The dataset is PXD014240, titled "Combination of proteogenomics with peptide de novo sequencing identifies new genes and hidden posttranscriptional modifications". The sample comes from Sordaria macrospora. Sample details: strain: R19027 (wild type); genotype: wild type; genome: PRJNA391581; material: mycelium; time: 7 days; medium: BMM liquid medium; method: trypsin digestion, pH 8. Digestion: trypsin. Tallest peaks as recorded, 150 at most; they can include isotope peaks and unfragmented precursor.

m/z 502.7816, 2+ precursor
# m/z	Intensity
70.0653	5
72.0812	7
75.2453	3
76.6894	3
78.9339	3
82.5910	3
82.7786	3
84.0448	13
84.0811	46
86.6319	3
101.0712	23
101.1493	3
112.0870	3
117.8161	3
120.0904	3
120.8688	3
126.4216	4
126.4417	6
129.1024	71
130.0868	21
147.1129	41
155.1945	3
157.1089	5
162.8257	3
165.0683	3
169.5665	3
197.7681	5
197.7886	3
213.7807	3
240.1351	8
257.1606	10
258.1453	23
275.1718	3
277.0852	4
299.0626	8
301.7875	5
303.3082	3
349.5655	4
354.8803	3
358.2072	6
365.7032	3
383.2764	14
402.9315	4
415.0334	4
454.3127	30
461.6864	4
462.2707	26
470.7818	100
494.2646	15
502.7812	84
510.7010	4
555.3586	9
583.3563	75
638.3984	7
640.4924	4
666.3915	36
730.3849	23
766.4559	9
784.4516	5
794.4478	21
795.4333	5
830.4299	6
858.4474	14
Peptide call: RLLAEM(+15.99)QK - high, 99%
Mods: oxidation on M6 | Formula: C42H77N13O13S | Theoretical neutral mass: 1003.5485 Da | Error: +0.2 ppm | Intensity explained: 79% | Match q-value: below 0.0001 | Protein match: Involucrin repeat protein (SMACR_04816, A0A8S8ZXQ8) | Residues: 1016-1023 | Protein's organism: Sordaria macrospora | Residues the ladder does not order: R1-L3
Ion assignments: [(84.0448, "Imm-E-H2O"), (84.0811, "Imm-K-NH3"), (101.0712, "Imm-Q"), (112.0870, "Imm-R-NH3"), (129.1024, "y1-H2O+"), (130.0868, "y1-NH3+"), (147.1129, "y1+"), (257.1606, "y2-H2O+"), (258.1453, "y2-NH3+"), (275.1718, "y2+"), (358.2072, "y3-CH4SO+"), (365.7032, "b6++"), (383.2764, "b3+"), (454.3127, "b4+"), (470.7818, "precursor-CH4SO++"), (494.2646, "precursor-NH3++"), (502.7812, "precursor++"), (555.3586, "a5+"), (583.3563, "b5+"), (666.3915, "b6-CH4SO+"), (730.3849, "b6+"), (784.4516, "y7-CH4SO+"), (794.4478, "b7-CH4SO+"), (858.4474, "b7+")]